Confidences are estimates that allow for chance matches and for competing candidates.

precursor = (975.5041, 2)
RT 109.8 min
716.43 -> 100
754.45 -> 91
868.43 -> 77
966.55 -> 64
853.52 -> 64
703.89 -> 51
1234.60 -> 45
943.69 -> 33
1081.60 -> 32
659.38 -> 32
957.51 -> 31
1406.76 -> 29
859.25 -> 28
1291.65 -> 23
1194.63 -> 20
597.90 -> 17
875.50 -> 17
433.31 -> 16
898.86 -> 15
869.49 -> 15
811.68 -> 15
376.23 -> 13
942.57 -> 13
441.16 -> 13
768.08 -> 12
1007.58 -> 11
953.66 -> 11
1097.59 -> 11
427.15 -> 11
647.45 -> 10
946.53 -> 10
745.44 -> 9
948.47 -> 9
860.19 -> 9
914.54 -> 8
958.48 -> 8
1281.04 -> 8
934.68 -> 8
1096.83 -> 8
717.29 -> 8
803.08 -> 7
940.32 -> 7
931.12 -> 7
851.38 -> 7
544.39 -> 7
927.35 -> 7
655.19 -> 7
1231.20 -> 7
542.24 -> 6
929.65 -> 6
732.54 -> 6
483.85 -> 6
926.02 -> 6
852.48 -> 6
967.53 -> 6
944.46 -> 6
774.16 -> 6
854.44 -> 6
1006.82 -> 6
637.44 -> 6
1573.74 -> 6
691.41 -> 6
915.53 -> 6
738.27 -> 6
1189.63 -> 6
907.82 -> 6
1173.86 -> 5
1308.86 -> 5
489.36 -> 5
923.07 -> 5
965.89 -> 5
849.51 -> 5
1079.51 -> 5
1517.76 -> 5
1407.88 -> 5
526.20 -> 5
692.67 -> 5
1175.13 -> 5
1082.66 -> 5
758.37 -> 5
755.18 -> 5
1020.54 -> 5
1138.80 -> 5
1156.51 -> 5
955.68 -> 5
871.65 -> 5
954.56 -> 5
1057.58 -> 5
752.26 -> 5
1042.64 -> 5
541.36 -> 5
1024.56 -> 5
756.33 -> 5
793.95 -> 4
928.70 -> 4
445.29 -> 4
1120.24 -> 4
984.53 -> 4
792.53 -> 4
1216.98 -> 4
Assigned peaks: 376.23 y1 +K[TMT6plex] | 433.31 y2 +G | 659.38 y4 +PE | 716.43 y5 +G | 853.52 y6 +H | 1081.60 y8 +DI | 541.36 y8 2+ | 1194.63 y9 +I | 597.90 y9 2+ | 1406.76 y11 +PD | 703.89 y11 2+ | 754.45 y12 2+ +T | 868.43 y14 2+ +ID | 926.02 y15 2+ +D | 756.33 b7 | 984.53 b9 +ID | 1097.59 b10 +I | 1234.60 b11 +H | 1291.65 b12 +G | 1517.76 b14 +PE | 948.47 y7-H2O | 745.44 y12-H2O 2+ | 526.20 b5-H2O | 738.27 b7-H2O | 851.38 b8-H2O | 1079.51 b10-H2O | 717.29 y5 isotope | 854.44 y6 isotope | 1082.66 y8 isotope | 1407.88 y11 isotope
Proposed sequence: VDIDTPDIDIHGPEGK[TMT6plex] (prob. 0.99)
Elemental formula: C82[13C]4H137N20[15N]O30
Mass error: -0.4 ppm
Bonds covered: 12 of 15
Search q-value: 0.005
Protein's organism: Homo sapiens
Residues whose order the peaks leave open: I3-D4, P6-D7, P13-E14

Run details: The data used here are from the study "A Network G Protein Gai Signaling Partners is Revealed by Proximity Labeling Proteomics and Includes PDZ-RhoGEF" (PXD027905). This one is from Homo sapiens. Proteins were cut into peptides with trypsin. Acquired on Orbitrap Fusion with CID. Low-resolution MS/MS; allow 0.5 m/z on fragment masses.